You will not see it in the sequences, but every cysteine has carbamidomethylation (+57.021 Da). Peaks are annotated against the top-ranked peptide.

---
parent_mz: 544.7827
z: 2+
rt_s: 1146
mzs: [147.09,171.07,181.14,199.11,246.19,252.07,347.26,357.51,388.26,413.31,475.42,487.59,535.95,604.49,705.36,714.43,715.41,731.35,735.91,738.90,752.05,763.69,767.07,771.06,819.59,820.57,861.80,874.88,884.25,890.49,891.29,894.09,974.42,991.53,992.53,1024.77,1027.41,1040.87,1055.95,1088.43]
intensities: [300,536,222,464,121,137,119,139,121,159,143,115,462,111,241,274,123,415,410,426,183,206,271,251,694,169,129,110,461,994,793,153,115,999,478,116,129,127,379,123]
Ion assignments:
| m/z | ion |
|---|---|
| 147.09 | y1 |
| 246.19 | y2 |
| 347.26 | y3 |
| 475.42 | y4 |
| 604.49 | y5 |
| 705.36 | y6 |
| 819.59 | y7 |
| 890.49 | y8 |
| 991.53 | y9 |
| 199.11 | b2 |
| 974.42 | y9-17 |
| 181.14 | b2-18 |
| 252.07 | b3-18 |
| 171.07 | a2 |
| 535.95 | precursor-18^2 |
| 820.57 | y7 M+1 |
| 992.53 | y9 M+1 |
ID: PTANTEQTVK (0.99)
Precursor error: -0.1 ppm; Explained intensity: 53%; Bond coverage: 9 of 9; From protein: Leucine-rich repeat-containing protein 7 (LRRC7, Q96NW7); Organism: Homo sapiens; Residues the ladder does not order: none

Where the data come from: Species: Homo sapiens. Experimental condition: strain: HEK293T; material: cells; treatment: biotin; extract: streptavidin pull-down of biotinylated proteins. Enzyme used for proteolysis: trypsin. The measurements used Orbitrap Fusion as the mass spectrometer and HCD for fragmentation. Fragment masses are of low resolution, good to about 0.5 m/z.